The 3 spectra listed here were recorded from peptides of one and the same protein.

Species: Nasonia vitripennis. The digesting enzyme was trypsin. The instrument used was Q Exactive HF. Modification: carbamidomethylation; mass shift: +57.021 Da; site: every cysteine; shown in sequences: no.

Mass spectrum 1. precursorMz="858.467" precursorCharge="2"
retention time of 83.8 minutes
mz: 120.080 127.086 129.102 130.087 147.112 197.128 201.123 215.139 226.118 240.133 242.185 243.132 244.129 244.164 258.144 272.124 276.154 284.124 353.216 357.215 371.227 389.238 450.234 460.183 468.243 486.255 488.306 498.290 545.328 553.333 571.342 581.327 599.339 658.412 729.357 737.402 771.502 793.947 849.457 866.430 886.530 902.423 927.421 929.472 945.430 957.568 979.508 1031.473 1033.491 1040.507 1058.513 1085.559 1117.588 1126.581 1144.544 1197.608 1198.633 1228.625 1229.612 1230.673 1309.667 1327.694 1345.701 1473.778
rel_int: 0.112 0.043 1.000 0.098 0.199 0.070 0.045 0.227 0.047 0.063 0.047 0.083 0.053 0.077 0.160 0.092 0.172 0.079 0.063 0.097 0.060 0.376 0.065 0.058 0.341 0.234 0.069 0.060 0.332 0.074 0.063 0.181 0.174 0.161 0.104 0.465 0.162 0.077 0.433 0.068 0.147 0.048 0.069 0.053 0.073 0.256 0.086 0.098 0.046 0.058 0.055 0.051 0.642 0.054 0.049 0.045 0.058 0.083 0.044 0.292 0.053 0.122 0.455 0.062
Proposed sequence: ELKDICADILGVLEK 0.99
Peak identities: y(1) +K = 147.112, y(2) +E = 276.154, y(3) +L = 389.238, y(4) +V = 488.306, y(5) +G = 545.328, y(6) +L = 658.412, y(7) +I = 771.502, y(8) +D = 886.530, y(9) +A = 957.568, y(10) +C = 1117.588, y(11) +I = 1230.673, y(12) +D = 1345.701, y(13) +K = 1473.778, y(13)^2+ = 737.402, y(14)^2+ +L = 793.947, b(2) +EL = 243.132, b(3) +K = 371.227, b(4) +D = 486.255, b(5) +I = 599.339, b(8) +CAD = 945.430, b(9) +I = 1058.513, b(11) +LG = 1228.625, b(12) +V = 1327.694, y(1)-H2O = 129.102, y(1)-NH3 = 130.087, y(2)-H2O = 258.144, b(3)-H2O = 353.216, b(4)-H2O = 468.243, b(5)-H2O = 581.327, b(8)-H2O = 927.421, b(9)-H2O = 1040.507, b(12)-H2O = 1309.667, a(2) = 215.139, a(5) = 571.342, p-H2O^2+ = 849.457, internal LK = 242.185, internal KD = 244.129, internal LKD = 357.215, internal DICA = 460.183

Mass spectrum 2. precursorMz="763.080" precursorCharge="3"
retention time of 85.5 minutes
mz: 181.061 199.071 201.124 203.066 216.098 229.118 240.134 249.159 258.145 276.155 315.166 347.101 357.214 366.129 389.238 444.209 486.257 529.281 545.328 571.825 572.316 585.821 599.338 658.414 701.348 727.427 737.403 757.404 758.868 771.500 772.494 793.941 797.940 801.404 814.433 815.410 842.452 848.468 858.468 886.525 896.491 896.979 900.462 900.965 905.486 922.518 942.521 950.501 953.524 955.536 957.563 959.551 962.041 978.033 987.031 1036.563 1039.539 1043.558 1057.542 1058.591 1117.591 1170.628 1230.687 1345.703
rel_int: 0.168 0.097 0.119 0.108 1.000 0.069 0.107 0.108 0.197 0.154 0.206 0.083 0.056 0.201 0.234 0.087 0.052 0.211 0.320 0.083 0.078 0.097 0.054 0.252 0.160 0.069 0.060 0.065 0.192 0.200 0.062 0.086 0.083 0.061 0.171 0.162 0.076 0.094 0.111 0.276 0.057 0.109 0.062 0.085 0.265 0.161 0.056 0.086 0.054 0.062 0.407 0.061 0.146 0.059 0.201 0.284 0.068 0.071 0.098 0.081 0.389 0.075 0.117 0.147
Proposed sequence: SQVEKELKDICADILGVLEK 0.99
Peak identities: y(2) +EK = 276.155, y(3) +L = 389.238, y(5) +GV = 545.328, y(6) +L = 658.414, y(7) +I = 771.500, y(8) +D = 886.525, y(9) +A = 957.563, y(10) +C = 1117.591, y(11) +I = 1230.687, y(12) +D = 1345.703, y(13)^2+ +K = 737.403, y(14)^2+ +L = 793.941, y(15)^2+ +E = 858.468, y(16)^2+ +K = 922.518, y(17)^2+ +E = 987.031, y(18)^2+ +V = 1036.563, b(2) +SQ = 216.098, b(3) +V = 315.166, b(4) +E = 444.209, b(6) +KE = 701.348, b(7) +L = 814.433, b(8) +K = 942.521, b(9) +D = 1057.542, b(9)^2+ = 529.281, b(10) +I = 1170.628, b(10)^2+ = 585.821, b(13)^2+ +CAD = 758.868, b(14)^2+ +I = 815.410, b(16)^2+ +LG = 900.462, y(2)-H2O = 258.145, y(17)-H2O^2+ = 978.033, b(2)-NH3 = 199.071, b(9)-H2O = 1039.539, p-NH3^3+ = 757.404, internal VE-CO = 201.124, internal VE = 229.118, internal CAD = 347.101, internal VEK = 357.214, internal VEKE = 486.257, b(16)^2+ isotope = 900.965

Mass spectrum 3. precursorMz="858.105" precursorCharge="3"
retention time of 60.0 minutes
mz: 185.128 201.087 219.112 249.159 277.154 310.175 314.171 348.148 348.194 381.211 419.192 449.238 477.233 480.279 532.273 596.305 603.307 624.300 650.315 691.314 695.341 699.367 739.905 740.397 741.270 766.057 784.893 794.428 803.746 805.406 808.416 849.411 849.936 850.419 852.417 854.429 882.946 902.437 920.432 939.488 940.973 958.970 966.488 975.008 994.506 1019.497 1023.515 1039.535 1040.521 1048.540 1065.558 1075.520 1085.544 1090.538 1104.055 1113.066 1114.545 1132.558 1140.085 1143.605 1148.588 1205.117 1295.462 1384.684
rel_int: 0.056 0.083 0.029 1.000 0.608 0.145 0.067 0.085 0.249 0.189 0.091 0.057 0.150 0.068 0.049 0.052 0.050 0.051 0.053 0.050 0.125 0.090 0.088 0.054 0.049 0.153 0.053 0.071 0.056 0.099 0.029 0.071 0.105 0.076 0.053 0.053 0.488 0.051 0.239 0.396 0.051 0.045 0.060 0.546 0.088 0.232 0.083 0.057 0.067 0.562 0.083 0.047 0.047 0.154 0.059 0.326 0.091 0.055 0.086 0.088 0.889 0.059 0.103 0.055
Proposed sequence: YLAEFAIGNDRKEAAENSLVAYK 0.99
Peak identities: y(2) +YK = 310.175, y(3) +A = 381.211, y(4) +V = 480.279, y(7) +NSL = 794.428, y(9) +AE = 994.506, y(10) +A = 1065.558, y(13)^2+ +RKE = 739.905, y(15)^2+ +ND = 854.429, y(16)^2+ +G = 882.946, y(17)^2+ +I = 939.488, y(18)^2+ +A = 975.008, y(19)^2+ +F = 1048.540, y(20)^2+ +E = 1113.066, y(21)^2+ +A = 1148.588, y(21)^3+ = 766.057, y(22)^2+ +L = 1205.117, y(22)^3+ = 803.746, b(2) +YL = 277.154, b(3) +A = 348.194, b(4) +E = 477.233, b(5) +F = 624.300, b(6) +A = 695.341, b(7) +I = 808.416, y(18)-NH3^2+ = 966.488, y(19)-H2O^2+ = 1039.535, y(20)-H2O^2+ = 1104.055, y(21)-NH3^2+ = 1140.085, a(2) = 249.159, a(4) = 449.238, a(5) = 596.305, p-NH3^3+ = 852.417, internal LA = 185.128, internal AE = 201.087, internal LAE = 314.171, internal AEFA = 419.192
Probably co-isolated: FASDKDDDDDGNWAVDTTEEAVR, charge 3, m/z 857.70; its peaks: b(2) = 219.112, y(5) = 603.307, y(7) = 805.406, y(8) = 920.432, y(9) = 1019.497, y(10) = 1090.538, b(12) = 1295.462

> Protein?
14-3-3 protein epsilon (100114066, A0A7M7H8P9).

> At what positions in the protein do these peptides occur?
SQVEKELKDICADILGVLEK (87-106), ELKDICADILGVLEK (92-106), YLAEFAIGNDRKEAAENSLVAYK (131-153).

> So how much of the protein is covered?
The protein has 261 residues and they cover 43 of them (16%).